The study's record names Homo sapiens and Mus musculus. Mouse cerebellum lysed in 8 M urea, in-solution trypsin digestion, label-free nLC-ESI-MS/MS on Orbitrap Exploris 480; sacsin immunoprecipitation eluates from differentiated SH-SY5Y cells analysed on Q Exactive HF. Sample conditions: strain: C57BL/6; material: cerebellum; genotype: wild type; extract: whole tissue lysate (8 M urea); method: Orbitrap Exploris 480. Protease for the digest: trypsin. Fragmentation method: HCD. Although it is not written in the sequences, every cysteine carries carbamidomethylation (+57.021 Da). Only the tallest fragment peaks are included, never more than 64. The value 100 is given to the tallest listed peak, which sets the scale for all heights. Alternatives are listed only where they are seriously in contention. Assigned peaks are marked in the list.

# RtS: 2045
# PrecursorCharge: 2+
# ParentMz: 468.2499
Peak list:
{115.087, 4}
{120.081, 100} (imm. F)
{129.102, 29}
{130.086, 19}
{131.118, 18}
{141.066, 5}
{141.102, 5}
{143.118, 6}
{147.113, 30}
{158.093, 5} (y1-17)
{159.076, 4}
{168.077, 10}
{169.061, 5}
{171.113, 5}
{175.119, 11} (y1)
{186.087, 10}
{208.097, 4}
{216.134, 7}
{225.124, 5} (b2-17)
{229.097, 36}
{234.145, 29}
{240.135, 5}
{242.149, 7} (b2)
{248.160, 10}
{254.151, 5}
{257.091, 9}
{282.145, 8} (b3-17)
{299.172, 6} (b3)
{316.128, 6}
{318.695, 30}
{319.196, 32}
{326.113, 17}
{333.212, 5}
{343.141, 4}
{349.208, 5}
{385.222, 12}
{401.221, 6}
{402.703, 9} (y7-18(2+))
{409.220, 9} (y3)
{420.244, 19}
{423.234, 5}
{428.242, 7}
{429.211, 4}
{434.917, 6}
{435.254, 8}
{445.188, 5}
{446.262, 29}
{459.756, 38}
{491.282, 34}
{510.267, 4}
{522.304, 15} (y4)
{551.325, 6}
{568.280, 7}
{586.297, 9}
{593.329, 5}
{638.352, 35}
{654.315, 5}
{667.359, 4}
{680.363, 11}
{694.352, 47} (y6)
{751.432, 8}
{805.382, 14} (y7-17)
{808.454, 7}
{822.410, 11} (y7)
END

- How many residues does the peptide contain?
  It contains 8 residues.

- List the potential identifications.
  LQGDLSFR [confident, 99%]

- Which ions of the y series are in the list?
  y1, y3, y4, y6 and y7.